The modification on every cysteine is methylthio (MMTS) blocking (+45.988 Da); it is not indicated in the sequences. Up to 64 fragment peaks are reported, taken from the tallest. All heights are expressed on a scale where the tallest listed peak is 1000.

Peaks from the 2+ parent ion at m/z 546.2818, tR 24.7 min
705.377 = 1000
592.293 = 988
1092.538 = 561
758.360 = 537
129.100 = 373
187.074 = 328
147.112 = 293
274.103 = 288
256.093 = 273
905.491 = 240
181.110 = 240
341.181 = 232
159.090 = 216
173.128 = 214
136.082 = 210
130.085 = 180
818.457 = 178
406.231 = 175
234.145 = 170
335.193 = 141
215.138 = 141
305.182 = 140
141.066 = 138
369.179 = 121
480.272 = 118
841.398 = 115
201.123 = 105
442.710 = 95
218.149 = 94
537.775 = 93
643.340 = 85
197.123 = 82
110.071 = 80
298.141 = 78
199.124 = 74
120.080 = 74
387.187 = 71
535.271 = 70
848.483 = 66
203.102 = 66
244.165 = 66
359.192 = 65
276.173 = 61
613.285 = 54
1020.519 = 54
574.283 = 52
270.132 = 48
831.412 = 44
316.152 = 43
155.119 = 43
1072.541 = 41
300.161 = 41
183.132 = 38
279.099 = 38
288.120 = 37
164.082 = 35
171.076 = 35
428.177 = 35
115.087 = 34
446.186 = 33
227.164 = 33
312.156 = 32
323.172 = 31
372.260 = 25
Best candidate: ADSLLGETSAK
Certainty: firm
Formula: C45H78N12O19
Error: -1.4 ppm
Share of listed intensity explained: 50%
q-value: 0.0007
Protein: Probable nucleolar protein 5-2 (NOP5-2, Q9MAB3)
Location: 440-450
Protein's organism: Arabidopsis thaliana
Termini: one end was not made by the enzyme
Residues whose order the peaks leave open: none
Peaks accounted for:
705.377 = 1000 [y7]
592.293 = 988 [y6]
1092.538 = 561 [unassigned]
758.360 = 537 [unassigned]
129.100 = 373 [unassigned]
187.074 = 328 [b2]
147.112 = 293 [y1]
274.103 = 288 [b3]
256.093 = 273 [b3-H2O]
905.491 = 240 [y9]
181.110 = 240 [unassigned]
341.181 = 232 [unassigned]
159.090 = 216 [unassigned]
173.128 = 214 [unassigned]
136.082 = 210 [unassigned]
130.085 = 180 [y1-NH3]
818.457 = 178 [y8]
406.231 = 175 [y4]
234.145 = 170 [unassigned]
335.193 = 141 [unassigned]
215.138 = 141 [unassigned]
305.182 = 140 [y3]
141.066 = 138 [unassigned]
369.179 = 121 [b4-H2O]
480.272 = 118 [unassigned]
841.398 = 115 [unassigned]
201.123 = 105 [y2-NH3]
442.710 = 95 [unassigned]
218.149 = 94 [y2]
537.775 = 93 [unassigned]
643.340 = 85 [unassigned]
197.123 = 82 [unassigned]
110.071 = 80 [unassigned]
298.141 = 78 [internal DSL-H2O]
199.124 = 74 [unassigned]
120.080 = 74 [unassigned]
387.187 = 71 [b4]
535.271 = 70 [y5]
848.483 = 66 [unassigned]
203.102 = 66 [unassigned]
244.165 = 66 [unassigned]
359.192 = 65 [a4]
276.173 = 61 [unassigned]
613.285 = 54 [unassigned]
1020.519 = 54 [y10]
574.283 = 52 [y6-H2O]
270.132 = 48 [unassigned]
831.412 = 44 [unassigned]
316.152 = 43 [internal DSL]
155.119 = 43 [unassigned]
1072.541 = 41 [unassigned]
300.161 = 41 [unassigned]
183.132 = 38 [unassigned]
279.099 = 38 [unassigned]
288.120 = 37 [internal GET]
164.082 = 35 [unassigned]
171.076 = 35 [unassigned]
428.177 = 35 [unassigned]
115.087 = 34 [unassigned]
446.186 = 33 [unassigned]
227.164 = 33 [unassigned]
312.156 = 32 [unassigned]
323.172 = 31 [unassigned]
372.260 = 25 [unassigned]

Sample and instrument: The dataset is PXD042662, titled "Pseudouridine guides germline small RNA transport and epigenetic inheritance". The material is from Arabidopsis thaliana. Conditions of this sample: extract: anti-GFP immunoprecipitation. The protease here was trypsin. Mass spectrometer: Orbitrap Exploris 480.